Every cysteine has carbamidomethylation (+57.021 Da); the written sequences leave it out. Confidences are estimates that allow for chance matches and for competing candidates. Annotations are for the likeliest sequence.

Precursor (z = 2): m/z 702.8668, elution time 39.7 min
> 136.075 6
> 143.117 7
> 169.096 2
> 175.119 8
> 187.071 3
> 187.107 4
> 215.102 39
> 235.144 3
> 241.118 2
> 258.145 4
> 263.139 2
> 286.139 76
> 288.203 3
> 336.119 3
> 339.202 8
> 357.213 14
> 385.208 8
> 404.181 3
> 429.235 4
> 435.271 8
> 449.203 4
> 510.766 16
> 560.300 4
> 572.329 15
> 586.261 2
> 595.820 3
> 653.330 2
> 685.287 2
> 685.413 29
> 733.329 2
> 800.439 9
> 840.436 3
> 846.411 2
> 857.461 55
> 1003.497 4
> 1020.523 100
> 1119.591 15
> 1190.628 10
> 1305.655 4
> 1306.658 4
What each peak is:
- y1, 175.119
- y2, 288.203
- y3, 435.271
- y4, 572.329
- y5, 685.413
- y6, 800.439
- y7, 857.461
- y7++, 429.235
- y8, 1020.523
- y8++, 510.766
- y9, 1119.591
- y9++, 560.300
- y10, 1190.628
- y10++, 595.820
- y11, 1305.655
- y11++, 653.330
- b2, 215.102
- b3, 286.139
- b4, 385.208
- y7-NH3, 840.436
- y8-NH3, 1003.497
- a2, 187.107
- a3, 258.145
- a4, 357.213
- internal-DA, 187.071
- internal-VY-CO, 235.144
- internal-VY, 263.139
- internal-YGD, 336.119
- internal-DAVY, 449.203
- imm. Y, 136.075
- y11 iso1, 1306.658
Peptide candidates:
* VDAVYGDIHFIR (high)
Calculated mass: 1403.7197 Da
Matched intensity: 94%
Bond coverage: 11 of 11
Precursor neutral mass: 1403.719 Da
Residues the ladder does not order: none

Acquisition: The sample comes from Prevotella intermedia ATCC 25611 = DSM 20706. Experimental condition: strain: ATCC 25611. Peptides were produced with trypsin as the protease. Acquired on Orbitrap Fusion Lumos.